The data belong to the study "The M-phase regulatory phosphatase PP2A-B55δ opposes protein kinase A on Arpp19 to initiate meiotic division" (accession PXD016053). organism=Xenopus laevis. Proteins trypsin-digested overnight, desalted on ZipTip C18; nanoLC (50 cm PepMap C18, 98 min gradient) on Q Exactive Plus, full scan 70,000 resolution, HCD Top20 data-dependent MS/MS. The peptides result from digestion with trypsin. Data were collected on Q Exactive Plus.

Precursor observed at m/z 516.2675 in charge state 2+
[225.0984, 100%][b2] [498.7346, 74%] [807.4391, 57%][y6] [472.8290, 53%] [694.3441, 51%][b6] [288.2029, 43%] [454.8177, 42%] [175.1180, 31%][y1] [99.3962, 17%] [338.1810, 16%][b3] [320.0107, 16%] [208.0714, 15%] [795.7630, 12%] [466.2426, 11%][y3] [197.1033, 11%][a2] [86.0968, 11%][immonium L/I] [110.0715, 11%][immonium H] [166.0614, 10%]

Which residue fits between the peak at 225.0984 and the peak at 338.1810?
For a gap of 113.0826, the match is leucine or isoleucine (L/I), with residue mass 113.0841.

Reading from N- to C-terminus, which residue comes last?
Arginine, symbol R.

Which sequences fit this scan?
SHILDQYR (confident, 99%)

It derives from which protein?
Cystathionine beta-synthase (cbs.L, Q7ZXW6), residues 213 to 220; it is shared, with other genes numbering 3.

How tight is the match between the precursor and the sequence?
Computed m/z 516.2671, giving +0.8 ppm error.

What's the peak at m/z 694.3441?
mz=694.3441; ion=b6; description=the first 6 residues (SHILDQ), charge 1+